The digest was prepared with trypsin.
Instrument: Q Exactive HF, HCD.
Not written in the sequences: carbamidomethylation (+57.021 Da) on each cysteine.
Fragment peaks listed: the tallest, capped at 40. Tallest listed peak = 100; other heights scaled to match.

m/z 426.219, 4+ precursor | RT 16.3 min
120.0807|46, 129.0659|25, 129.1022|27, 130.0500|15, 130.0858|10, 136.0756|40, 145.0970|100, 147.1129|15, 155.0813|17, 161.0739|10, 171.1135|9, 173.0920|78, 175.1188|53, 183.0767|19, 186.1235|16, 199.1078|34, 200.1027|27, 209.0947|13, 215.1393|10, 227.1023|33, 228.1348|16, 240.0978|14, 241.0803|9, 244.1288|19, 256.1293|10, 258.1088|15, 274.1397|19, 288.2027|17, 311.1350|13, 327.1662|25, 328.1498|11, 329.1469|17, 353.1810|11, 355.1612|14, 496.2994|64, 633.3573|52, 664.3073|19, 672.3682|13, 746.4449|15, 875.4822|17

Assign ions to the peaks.
m/z 175.12: y1
m/z 288.20: y2
m/z 496.30: y4
m/z 633.36: y5
m/z 746.44: y6
m/z 875.48: y7
m/z 173.09: b2
m/z 274.14: b3
m/z 155.08: b2-H2O
m/z 256.13: b3-H2O
m/z 353.18: b4-H2O
m/z 145.10: a2
m/z 171.11: internal-TP-CO
m/z 199.11: internal-TP
m/z 200.10: internal-QA
m/z 227.10: internal-PE
m/z 240.10: internal-EQ-H2O
m/z 258.11: internal-EQ
m/z 311.14: internal-EQA-H2O
m/z 328.15: internal-TPE
m/z 329.15: internal-EQA
m/z 355.16: internal-PEQ

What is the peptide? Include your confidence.
TATPEQAQEIHAHIR - 90%